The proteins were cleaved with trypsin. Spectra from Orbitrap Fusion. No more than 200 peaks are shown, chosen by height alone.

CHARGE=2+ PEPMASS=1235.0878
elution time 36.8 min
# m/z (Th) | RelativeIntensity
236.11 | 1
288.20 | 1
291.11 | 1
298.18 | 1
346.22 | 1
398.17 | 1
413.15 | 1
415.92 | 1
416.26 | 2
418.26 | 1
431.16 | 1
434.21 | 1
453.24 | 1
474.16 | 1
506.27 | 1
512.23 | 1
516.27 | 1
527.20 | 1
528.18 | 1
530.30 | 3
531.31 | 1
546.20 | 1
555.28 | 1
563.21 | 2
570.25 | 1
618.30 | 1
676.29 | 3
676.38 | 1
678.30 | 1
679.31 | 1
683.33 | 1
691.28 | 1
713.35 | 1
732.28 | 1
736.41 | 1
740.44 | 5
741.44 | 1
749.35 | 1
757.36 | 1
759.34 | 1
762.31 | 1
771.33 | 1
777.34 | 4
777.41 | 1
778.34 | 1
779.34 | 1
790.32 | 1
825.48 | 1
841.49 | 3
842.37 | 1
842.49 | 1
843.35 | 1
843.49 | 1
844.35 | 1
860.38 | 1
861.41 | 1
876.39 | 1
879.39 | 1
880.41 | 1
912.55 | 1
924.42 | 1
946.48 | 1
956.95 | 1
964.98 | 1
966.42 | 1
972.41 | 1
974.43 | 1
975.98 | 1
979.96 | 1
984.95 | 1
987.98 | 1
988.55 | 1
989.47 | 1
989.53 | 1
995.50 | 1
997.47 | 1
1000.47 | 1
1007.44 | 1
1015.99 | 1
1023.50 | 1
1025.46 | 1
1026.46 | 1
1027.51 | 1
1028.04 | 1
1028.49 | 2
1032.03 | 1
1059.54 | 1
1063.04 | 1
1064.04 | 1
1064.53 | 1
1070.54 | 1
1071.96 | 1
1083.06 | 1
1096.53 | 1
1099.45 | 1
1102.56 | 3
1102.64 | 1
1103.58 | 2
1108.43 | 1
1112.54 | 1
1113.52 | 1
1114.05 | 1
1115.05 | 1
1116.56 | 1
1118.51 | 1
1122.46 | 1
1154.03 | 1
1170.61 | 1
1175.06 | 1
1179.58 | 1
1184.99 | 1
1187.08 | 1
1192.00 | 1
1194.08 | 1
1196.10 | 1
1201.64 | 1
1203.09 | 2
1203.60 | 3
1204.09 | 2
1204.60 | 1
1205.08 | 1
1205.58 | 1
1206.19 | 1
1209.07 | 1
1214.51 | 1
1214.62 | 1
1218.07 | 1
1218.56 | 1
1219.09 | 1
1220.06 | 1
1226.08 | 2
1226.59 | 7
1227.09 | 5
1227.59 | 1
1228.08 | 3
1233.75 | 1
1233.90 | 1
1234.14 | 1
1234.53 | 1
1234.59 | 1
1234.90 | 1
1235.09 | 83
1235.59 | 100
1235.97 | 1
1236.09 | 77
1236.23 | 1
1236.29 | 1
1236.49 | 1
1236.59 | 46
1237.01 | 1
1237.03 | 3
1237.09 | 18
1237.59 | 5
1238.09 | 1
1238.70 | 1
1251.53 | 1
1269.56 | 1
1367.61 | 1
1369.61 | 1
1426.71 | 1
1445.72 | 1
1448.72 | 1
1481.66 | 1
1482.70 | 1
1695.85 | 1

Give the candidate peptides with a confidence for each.
NETAM(+15.99)LTTFNEVNM(+15.99)TPINQIR (99%)

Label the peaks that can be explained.
288.20 y2; 398.17 b4-H2O; 416.26 y3; 453.24 int. PINQ; 530.30 y4; 563.21 b5; 676.29 b6; 713.35 b7-CH4SO; 740.44 y6; 741.44 y6 iso1; 749.35 a7; 759.34 b7-H2O; 777.34 b7; 778.34 b7 iso1; 779.34 b7 iso2; 841.49 y7; 842.49 y7 iso1; 860.38 b8-H2O; 995.50 y17-CH4SO 2+; 1007.44 b9-H2O; 1025.46 b9; 1026.46 b9 iso1; 1027.51 y17 2+; 1102.56 y9; 1201.64 y10; 1203.09 precursor-CH4SO 2+; 1203.60 precursor-CH4SO 2+ iso1; 1226.08 precursor-H2O 2+; 1226.59 precursor-NH3 2+; 1227.09 precursor-NH3 2+ iso1; 1227.59 precursor-NH3 2+ iso2; 1235.09 precursor 2+; 1235.59 precursor 2+ iso1; 1236.09 precursor 2+ iso2; 1251.53 b11-NH3; 1367.61 b12; 1426.71 y12-H2O; 1481.66 b13